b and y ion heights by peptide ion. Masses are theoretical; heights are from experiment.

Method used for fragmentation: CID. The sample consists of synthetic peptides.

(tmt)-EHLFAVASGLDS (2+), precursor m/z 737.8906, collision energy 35
359.213   1% b1
391.182   2% y4
463.768   14% b6++
478.214   8% y5
496.272   3% b2
499.287   31% b7++
542.803   12% b8++
549.251   15% y6
571.314   28% b9++
609.356   8% b3
627.856   23% b10++
648.320   5% y7
685.369   100% b11++
719.357   7% y8
756.424   10% b4
827.461   16% b5
866.425   2% y9
926.530   46% b6
997.567   27% b7
1084.599   5% b8
1141.620   2% b9

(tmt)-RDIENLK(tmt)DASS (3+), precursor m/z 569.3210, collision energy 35
251.153   4% b2++
372.216   4% b4++
429.238   2% b5++
482.269   100% y7++
485.780   2% b6++
546.790   3% y8++
664.409   2% b7++
721.922   4% b8++
736.404   1% y5
757.441   3% b9++
963.531   1% y7

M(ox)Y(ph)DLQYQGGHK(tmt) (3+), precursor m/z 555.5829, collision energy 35
257.171   9% y2++
285.682   8% y3++
314.192   59% y4++
376.276   40% y1
378.222   13% y5++
391.072   19% b2
459.753   89% y6++
506.099   26% b3
513.335   47% y2
523.783   74% y7++
570.356   9% y3
580.325   53% y8++
619.183   9% b4
627.378   21% y4
637.838   100% y9++
645.236   15% b10++
747.242   13% b5
755.436   13% y5
759.353   19% y10++
910.305   2% b6
918.500   2% y6

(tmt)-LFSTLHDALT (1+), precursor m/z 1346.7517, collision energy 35
678.402   2% b4
770.404   4% y7
791.486   3% b5
928.545   2% b6
1043.572   100% b7
1114.609   7% b8
1227.693   64% b9